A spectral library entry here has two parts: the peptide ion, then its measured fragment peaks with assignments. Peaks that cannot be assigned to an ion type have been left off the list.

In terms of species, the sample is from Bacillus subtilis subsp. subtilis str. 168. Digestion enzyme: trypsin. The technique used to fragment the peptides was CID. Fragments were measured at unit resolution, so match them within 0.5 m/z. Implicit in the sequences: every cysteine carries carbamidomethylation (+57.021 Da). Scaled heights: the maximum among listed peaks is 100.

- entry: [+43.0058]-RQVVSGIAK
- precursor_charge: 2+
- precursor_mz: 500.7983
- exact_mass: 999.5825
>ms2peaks
783.50  100 <b7>,
854.56  90 <b8>,
670.48  53 <b6>,
491.72  39 <prec-18(2+)>,
855.54  34 <b8 M+1>,
218.11  34 <y2>,
475.24  33 <y5>,
526.35  23 <b4>,
755.55  22 <a7>,
837.56  20 <b8-17>,
457.32  16 <y5-18>,
574.39  14 <y6>,
766.57  14 <b7-17>,
671.55  13 <b6 M+1>,
388.36  11 <y4>,
801.53  11 <y8>,
838.70  10 <b8-17 M+1>,
427.24  9 <b3>,
147.18  8 <y1>,
476.33  8 <y5 M+1>,
613.40  8 <b5>
Estimated confidence: 0.85

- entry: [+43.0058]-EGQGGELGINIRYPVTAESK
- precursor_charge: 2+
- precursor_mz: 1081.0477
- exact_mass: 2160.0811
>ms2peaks
1050.70  100 <y9>,
995.07  82 <y19(2+)>,
1447.83  47 <y13>,
1277.77  41 <y11>,
780.96  30 <y14(2+)>,
731.43  27 <y7>,
902.52  18 <y17(2+)>,
1928.08  18 <b18>,
1609.94  15 <b15-17>,
1910.95  13 <b18-17>,
1430.73  13 <b13>,
1911.94  12 <b18-17 M+1>,
986.24  12 <y19-18(2+)>,
1413.73  11 <b13-17>,
1278.72  11 <y11 M+1>,
873.96  11 <y16(2+)>,
1560.96  11 <y14>,
584.20  10 <b6-17>,
1267.82  10 <b12>,
535.29  10 <y5>,
1448.94  10 <y13 M+1>,
724.48  10 <y13(2+)>,
894.51  9 <y8>,
1429.85  8 <y13-18>,
1250.65  7 <b12-17>,
1782.05  7 <b17-17>,
1163.66  7 <y10>,
1799.00  7 <b17>,
1626.91  7 <b15>
Estimated confidence: 0.85